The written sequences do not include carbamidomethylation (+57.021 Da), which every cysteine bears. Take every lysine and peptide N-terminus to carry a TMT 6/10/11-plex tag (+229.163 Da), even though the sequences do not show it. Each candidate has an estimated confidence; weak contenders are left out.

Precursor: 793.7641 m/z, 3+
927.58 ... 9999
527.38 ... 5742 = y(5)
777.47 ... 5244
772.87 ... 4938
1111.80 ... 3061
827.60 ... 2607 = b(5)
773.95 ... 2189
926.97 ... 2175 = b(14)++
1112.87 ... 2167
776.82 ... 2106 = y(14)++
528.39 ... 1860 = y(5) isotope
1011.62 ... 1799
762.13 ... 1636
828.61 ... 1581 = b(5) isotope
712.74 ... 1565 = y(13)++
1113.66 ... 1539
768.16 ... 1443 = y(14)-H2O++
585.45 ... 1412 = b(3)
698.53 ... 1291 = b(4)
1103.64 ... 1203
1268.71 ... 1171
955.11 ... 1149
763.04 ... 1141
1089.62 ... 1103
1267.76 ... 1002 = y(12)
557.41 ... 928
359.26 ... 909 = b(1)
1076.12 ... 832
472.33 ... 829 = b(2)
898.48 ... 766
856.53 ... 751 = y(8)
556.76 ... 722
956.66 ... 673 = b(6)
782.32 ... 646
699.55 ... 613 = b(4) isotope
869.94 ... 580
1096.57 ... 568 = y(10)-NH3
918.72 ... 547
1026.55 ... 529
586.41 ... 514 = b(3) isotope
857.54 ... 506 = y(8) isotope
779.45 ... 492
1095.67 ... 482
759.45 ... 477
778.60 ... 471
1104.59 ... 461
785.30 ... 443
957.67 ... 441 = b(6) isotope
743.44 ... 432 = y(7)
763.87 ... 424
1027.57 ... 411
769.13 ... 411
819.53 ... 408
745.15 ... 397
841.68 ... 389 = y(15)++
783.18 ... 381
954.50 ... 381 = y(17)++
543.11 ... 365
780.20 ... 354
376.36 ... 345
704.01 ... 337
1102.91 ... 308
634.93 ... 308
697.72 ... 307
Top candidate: EIIIEERPGQELTDVN(-17.03)GVR
Posterior probability: 0.70
Other candidates: something unlisted (confidence 0.30)

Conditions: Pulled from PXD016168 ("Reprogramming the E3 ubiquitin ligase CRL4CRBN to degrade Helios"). The analysed material came from Homo sapiens. Sample details: run type: fraction series; strain: Jurkat; material: cells; health: T-cell acute lymphoblastic leukemia cell line; time: 4 hours; tmt channels: vehicle (DMSO) x3, ALV1 1 µM, ALV2 1 µM; fraction: 22. Cleaved with trypsin. How were the spectra acquired? On Orbitrap Fusion Lumos, using CID. Expect fragment mass errors of up to 0.5 m/z.